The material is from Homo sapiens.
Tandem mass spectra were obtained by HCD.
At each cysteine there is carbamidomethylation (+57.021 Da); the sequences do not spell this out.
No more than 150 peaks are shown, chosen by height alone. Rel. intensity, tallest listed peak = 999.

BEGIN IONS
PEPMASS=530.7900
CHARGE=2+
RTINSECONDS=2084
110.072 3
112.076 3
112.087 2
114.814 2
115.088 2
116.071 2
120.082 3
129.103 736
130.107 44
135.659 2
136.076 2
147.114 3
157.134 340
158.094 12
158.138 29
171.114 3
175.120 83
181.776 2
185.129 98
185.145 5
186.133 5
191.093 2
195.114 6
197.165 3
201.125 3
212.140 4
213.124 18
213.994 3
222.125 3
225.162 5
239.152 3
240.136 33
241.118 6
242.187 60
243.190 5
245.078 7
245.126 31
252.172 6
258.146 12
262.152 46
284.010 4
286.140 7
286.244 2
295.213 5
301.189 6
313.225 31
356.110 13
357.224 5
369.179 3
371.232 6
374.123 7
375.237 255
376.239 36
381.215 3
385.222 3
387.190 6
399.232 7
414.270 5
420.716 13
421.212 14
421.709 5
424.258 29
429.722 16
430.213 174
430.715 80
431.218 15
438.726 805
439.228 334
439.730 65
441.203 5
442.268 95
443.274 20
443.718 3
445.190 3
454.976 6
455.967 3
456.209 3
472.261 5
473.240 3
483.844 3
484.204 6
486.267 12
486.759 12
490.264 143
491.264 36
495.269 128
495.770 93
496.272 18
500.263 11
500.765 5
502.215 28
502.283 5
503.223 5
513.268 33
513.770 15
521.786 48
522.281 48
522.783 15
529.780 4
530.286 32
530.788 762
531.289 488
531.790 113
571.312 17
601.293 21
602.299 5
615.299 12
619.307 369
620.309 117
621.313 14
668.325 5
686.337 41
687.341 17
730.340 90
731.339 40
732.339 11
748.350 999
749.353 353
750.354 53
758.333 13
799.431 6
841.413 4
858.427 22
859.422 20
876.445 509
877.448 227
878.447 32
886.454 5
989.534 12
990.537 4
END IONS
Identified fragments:
112.09  imm R-NH3
157.13  a(2)+
158.09  y(1)-NH3+
158.14  a(2)+ isotope
175.12  y(1)+
185.13  b(2)+
186.13  b(2)+ isotope
201.13  internal-IS
213.12  b(4)-NH3++
240.14  internal-KE-H2O
242.19  internal-LK
243.19  internal-LK isotope
245.08  internal-ED
245.13  y(2)-NH3+
258.15  internal-KE
262.15  y(2)+
295.21  b(3)-H2O+
313.23  b(3)+
356.11  internal-EED-H2O
357.22  y(3)-H2O+
369.18  internal-KEE-H2O
371.23  internal-LKE
374.12  internal-EED
375.24  y(3)+
376.24  y(3)+ isotope
387.19  internal-KEE
414.27  a(4)+
424.26  b(4)-H2O+
429.72  y(7)-H2O++
430.21  y(7)-NH3++
430.72  y(7)-NH3++ isotope
431.22  y(7)-NH3++ 2nd isotope
438.73  y(7)++
439.23  y(7)++ isotope
439.73  y(7)++ 2nd isotope
442.27  b(4)+
443.27  b(4)+ isotope
473.24  y(4)-NH3+
486.27  y(8)-H2O++
486.76  y(8)-NH3++
490.26  y(4)+
491.26  y(4)+ isotope
495.27  y(8)++
495.77  y(8)++ isotope
496.27  y(8)++ 2nd isotope
502.22  internal-KEED
503.22  internal-KEED isotope
521.79  parent-H2O++
530.79  parent++
531.29  parent++ isotope
531.79  parent++ 2nd isotope
571.31  b(5)+
601.29  y(5)-H2O+
602.30  y(5)-H2O+ isotope
619.31  y(5)+
620.31  y(5)+ isotope
621.31  y(5)+ 2nd isotope
668.33  b(6)-H2O+
686.34  b(6)+
687.34  b(6)+ isotope
730.34  y(6)-H2O+
731.34  y(6)-H2O+ isotope
732.34  y(6)-H2O+ 2nd isotope
748.35  y(6)+
749.35  y(6)+ isotope
750.35  y(6)+ 2nd isotope
858.43  y(7)-H2O+
876.45  y(7)+
877.45  y(7)+ isotope
878.45  y(7)+ 2nd isotope
886.45  b(8)+
989.53  y(8)+
990.54  y(8)+ isotope
Candidate: ALKEEDISR
Estimated confidence: 90%
Modifications: none
Chemical formula: C44H77N13O17
Precursor mass error: +8.9 ppm
From protein: Mitochondrial fission regulator 1-like (MTFR1L, Q9H019)
Observed mass: 1059.565 Da